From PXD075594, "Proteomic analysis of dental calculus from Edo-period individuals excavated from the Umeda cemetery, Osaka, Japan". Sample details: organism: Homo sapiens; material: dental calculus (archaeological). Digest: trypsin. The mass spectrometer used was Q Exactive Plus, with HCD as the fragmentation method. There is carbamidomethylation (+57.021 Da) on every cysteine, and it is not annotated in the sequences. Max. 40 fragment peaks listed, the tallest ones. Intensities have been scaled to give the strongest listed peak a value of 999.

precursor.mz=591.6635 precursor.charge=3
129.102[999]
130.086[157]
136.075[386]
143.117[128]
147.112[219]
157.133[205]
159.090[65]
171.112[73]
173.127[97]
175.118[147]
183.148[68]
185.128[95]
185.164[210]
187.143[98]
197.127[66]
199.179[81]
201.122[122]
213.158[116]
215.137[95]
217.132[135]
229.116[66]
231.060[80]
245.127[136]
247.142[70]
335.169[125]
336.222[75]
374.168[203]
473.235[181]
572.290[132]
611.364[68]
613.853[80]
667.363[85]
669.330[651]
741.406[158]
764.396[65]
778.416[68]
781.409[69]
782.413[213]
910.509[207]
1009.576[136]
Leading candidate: KYPFEVVKLPFYSR (0.99)
PTMs: none
Theoretical neutral mass: 1771.9661 Da
Precursor mass error: +1.4 ppm
Matched intensity: 38%
Bonds covered: 6 of 13
Observed mass: 1771.969 Da
Peaks accounted for:
  136.075 imm. Y
  175.118 y(1)
  335.169 y(5)(2+)
  374.168 internal PFE
  473.235 internal PFEV
  669.330 y(5)
  741.406 y(12)(2+)
  764.396 b(6)
  782.413 y(6)
  910.509 y(7)
  1009.576 y(8)